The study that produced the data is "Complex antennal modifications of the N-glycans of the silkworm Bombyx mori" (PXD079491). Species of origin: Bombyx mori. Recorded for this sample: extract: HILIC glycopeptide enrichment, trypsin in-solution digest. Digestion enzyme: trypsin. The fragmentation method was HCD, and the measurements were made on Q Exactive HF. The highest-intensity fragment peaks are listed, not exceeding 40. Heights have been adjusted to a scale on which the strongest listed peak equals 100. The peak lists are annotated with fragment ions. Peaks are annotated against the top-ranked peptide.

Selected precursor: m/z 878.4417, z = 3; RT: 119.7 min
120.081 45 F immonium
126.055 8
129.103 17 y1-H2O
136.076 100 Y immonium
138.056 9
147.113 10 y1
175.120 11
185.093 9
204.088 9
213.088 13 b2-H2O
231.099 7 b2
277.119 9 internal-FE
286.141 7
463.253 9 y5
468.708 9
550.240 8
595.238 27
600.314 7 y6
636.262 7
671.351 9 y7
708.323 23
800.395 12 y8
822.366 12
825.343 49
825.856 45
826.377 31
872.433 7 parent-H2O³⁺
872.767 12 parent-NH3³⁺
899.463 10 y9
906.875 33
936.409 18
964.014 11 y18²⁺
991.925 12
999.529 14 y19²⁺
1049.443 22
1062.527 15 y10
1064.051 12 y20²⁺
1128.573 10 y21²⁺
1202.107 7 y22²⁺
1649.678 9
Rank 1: ETFEEAGLRPQDVVYVEAHGTGTK [0.99]
Modifications: none
Calculated mass: 2632.2769 Da
Precursor error: +10.0 ppm
Share of listed intensity explained: 48%
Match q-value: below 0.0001
Source protein: Fatty acid synthase (A0A8R2R2F9)
Taxon: Bombyx mori
Neutral mass: 2632.303 Da